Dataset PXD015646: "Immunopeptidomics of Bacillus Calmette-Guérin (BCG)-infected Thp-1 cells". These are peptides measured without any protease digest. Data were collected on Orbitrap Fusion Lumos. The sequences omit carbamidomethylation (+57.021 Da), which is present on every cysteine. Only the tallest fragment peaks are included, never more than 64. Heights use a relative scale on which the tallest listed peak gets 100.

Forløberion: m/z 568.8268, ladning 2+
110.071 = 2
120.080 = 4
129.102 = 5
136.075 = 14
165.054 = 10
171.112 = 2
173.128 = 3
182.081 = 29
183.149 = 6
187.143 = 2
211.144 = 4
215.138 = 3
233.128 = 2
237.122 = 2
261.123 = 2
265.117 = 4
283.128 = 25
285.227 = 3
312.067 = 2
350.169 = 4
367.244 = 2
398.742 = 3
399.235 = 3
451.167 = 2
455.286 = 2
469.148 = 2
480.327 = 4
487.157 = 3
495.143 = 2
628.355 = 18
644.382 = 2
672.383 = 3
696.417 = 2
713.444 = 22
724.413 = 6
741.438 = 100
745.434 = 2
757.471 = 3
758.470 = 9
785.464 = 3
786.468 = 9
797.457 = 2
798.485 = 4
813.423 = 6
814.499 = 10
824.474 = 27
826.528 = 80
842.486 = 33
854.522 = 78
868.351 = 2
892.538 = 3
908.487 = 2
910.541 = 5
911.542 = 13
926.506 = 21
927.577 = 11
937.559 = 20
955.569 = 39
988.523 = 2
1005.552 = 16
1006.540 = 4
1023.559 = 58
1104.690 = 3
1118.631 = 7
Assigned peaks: y1 = 182.081 | y2 = 283.128 | y6 = 813.423 | y7 = 926.506 | y8 = 1023.559 | b2 = 211.144 | b4 = 480.327 | b6 = 741.438 | b7 = 854.522 | b8 = 955.569 | y2-H2O = 265.117 | y7-H2O = 908.487 | y8-H2O = 1005.552 | y8-NH3 = 1006.540 | b6-NH3 = 724.413 | b8-H2O = 937.559 | a2 = 183.149 | a6 = 713.444 | a7 = 826.528 | a8 = 927.577 | int. LT-CO = 187.143 | int. LT = 215.138 | int. PIR = 367.244 | int. PIRFN = 628.355 | imm F = 120.080 | imm Y = 136.075
Best hit: LPIRFNLTY (prob. 0.99)
Modifications: none
Molecular formula: C55H85N13O13
Matched intensity: 75%
Precursor neutral mass: 1135.639 Da